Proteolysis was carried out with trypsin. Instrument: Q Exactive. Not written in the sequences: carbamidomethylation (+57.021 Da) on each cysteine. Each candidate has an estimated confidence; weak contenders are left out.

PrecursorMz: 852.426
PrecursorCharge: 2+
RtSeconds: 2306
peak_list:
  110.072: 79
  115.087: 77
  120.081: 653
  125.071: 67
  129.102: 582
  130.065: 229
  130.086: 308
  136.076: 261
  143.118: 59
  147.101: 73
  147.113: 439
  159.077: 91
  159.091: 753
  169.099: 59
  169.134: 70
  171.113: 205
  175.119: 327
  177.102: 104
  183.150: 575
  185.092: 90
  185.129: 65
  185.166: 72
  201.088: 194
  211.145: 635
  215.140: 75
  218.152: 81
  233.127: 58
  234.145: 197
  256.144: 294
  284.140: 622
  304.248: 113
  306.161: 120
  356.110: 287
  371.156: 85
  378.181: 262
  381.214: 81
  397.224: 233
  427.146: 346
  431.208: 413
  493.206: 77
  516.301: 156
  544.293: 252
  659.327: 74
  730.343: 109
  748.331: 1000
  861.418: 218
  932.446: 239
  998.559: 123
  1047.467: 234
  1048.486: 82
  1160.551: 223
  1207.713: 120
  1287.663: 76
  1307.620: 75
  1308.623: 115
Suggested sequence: LPWFLDALPSADCAK (0.99)
Modified residues: only the fixed ones; Chemical formula: C79H118N18O22S; Monoisotopic mass: 1702.8389 Da; Share of listed intensity explained: 69%; Backbone bonds with an ion: 11 of 14
Ions assigned:
120.081 → immonium F
129.102 → y1-H2O
130.086 → y1-NH3
147.113 → y1
159.077 → int. SA
159.091 → immonium W
183.150 → a2
185.092 → int. PS
185.129 → int. AL
211.145 → b2
218.152 → y2
256.144 → int. PW-CO
284.140 → int. PW
371.156 → int. PSAD
378.181 → y3
397.224 → b3
431.208 → y8^2+
493.206 → y4
544.293 → b4
748.331 → y7
861.418 → y8
932.446 → y9
1047.467 → y10
1160.551 → y11
1307.620 → y12
1308.623 → y12 13C